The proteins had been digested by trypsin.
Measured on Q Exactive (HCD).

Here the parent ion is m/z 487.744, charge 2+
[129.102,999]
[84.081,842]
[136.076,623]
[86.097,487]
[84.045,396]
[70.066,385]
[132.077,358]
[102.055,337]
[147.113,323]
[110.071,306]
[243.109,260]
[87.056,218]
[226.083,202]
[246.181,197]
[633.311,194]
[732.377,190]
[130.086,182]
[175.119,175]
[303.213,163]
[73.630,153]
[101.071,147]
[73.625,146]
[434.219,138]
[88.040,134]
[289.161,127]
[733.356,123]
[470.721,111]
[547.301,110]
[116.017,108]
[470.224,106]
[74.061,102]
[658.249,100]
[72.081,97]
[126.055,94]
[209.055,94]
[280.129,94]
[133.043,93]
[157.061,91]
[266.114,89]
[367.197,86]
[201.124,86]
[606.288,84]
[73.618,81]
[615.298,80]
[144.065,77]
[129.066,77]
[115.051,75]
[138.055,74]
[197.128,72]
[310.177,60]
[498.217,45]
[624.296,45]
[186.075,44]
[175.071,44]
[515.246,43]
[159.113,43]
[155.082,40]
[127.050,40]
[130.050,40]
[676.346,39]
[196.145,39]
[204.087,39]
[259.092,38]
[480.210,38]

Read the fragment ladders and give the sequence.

Precursor (2+) at m/z 487.744: neutral mass 973.473 Da.

Series: y; read from: C-terminus; start: water plus a proton (19.018):
y1 147.113: +128.095 = K
y2 246.181: +99.068 = V
y(n) 633.311: +387.130 = an unread stretch
y(n) 732.377: +99.066 = V
Intact peptide (MH+) less the final y ion: 242.10 = possibly N + Q (order not shown)

Reading, N- to C-terminus: [242.10]V[387.130]VK (unresolved stretches are given as masses).

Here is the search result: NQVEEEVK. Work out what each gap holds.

242.10 Da is NQ, whose residues add up to 242.102.
387.130 Da is EEE, whose residues add up to 387.128.
The peptide's calculated mass is 973.472 Da.

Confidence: high
Ion assignments: 147.113 -> y1, 246.181 -> y2, 633.311 -> y5, 732.377 -> y6, 243.109 -> b2, 129.102 -> y1-H2O, 130.086 -> y1-NH3, 615.298 -> y5-H2O, 226.083 -> b2-NH3, 87.056 -> a1, 72.081 -> imm. V, 84.045 -> imm. E-H2O, 84.081 -> imm. K-NH3, 101.071 -> imm. Q, 102.055 -> imm. E